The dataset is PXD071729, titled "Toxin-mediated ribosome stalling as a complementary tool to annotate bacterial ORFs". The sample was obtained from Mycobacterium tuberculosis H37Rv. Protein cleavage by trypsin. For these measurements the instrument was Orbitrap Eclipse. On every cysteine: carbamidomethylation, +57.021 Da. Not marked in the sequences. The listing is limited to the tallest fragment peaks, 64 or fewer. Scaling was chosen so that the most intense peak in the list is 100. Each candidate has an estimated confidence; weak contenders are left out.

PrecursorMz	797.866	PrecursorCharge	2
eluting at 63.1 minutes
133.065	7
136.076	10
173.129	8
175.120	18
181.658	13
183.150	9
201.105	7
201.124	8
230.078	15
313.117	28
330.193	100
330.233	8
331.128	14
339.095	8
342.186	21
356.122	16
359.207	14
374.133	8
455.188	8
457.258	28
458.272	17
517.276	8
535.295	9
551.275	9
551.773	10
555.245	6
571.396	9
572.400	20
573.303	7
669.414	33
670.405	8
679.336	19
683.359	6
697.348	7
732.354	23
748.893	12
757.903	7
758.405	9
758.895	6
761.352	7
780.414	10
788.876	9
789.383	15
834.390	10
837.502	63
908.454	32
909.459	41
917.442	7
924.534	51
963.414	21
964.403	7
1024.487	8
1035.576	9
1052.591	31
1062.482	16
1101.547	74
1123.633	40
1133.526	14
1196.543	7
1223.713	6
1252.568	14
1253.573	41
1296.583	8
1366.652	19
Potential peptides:
1) DNTYPGLTCDVPSR, probability 99%
PTMs: only the fixed ones
Intensity explained: 20%
Cleavages seen: 8 of 13
Protein match: Uncharacterized monooxygenase Rv0892 (Rv0892, P9WNG1)
Position in protein: 47-60
Organism: Mycobacterium tuberculosis
Measured neutral mass: 1593.717 Da
Residues the ladder does not order: D1-N2, P5-L7, T8-C9, P12-S13
Matched peaks: 136.076 immonium Y, 175.120 y1, 230.078 b2, 313.117 b3-H2O, 331.128 b3, 359.207 y3, 458.272 y4, 551.275 y10 2+, 551.773 y10 2+ M+1, 573.303 y5, 761.352 b7, 834.390 y7, 1101.547 y10